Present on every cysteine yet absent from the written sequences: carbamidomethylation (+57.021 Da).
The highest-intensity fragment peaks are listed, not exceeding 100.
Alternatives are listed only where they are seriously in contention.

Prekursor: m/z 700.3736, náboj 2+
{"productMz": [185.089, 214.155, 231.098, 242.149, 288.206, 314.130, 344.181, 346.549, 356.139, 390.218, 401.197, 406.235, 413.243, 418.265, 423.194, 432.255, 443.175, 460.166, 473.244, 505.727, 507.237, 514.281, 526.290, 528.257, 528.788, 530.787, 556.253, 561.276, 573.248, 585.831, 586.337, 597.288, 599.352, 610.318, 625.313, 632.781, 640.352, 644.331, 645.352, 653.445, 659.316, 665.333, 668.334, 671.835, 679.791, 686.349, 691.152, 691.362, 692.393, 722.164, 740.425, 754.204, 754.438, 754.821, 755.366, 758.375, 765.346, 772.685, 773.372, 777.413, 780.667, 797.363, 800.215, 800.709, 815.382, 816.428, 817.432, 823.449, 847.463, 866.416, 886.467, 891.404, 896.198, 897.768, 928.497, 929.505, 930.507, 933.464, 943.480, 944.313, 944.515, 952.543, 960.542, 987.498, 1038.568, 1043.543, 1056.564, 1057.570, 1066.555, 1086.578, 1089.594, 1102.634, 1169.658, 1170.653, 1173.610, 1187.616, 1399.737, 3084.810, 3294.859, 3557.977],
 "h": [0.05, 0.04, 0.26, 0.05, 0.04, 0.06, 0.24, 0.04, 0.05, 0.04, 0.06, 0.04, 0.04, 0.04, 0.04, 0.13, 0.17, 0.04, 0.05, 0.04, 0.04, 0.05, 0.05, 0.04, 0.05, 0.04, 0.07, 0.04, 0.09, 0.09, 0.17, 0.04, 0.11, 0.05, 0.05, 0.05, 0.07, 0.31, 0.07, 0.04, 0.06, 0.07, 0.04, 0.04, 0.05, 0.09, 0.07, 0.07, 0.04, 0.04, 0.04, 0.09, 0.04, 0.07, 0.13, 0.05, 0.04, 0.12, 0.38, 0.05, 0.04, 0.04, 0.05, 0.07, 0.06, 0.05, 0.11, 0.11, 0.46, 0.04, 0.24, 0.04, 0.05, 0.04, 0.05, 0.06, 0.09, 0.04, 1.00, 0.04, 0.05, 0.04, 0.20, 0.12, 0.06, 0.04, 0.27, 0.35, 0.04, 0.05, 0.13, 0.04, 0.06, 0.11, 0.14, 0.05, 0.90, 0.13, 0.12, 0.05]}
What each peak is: 231.098 b2; 344.181 b3; 432.255 y3; 514.281 b5; 528.788 y9^2; 644.331 y5; 691.362 parent-H2O^2; 755.366 y6-H2O; 773.372 y6; 886.467 y7; 943.480 y8; 1038.568 y9-H2O; 1056.564 y9; 1057.570 y9 isotope; 1169.658 y10; 1399.737 parent
ID: TEILGIEPDREK
Conf.: 99%
Could also be: none
Molecular formula: C60H102N16O22
Monoisotopic mass: 1398.7355 Da
Error: -2.0 ppm
Cleavages seen: 7 of 11
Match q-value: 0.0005
Protein match: Translin (Tsn, Q62348)
Protein positions: 120-131
Taxon: Mus musculus
Order not shown by the fragments: T1-E2, P8-D9, R10-K12

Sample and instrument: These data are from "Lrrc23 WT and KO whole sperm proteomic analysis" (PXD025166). Derived from Mus musculus. Sample conditions: material: sperm; genotype: wild type; extract: urea lysate, trypsin digest. Digestion: trypsin. Instrument used: timsTOF Pro.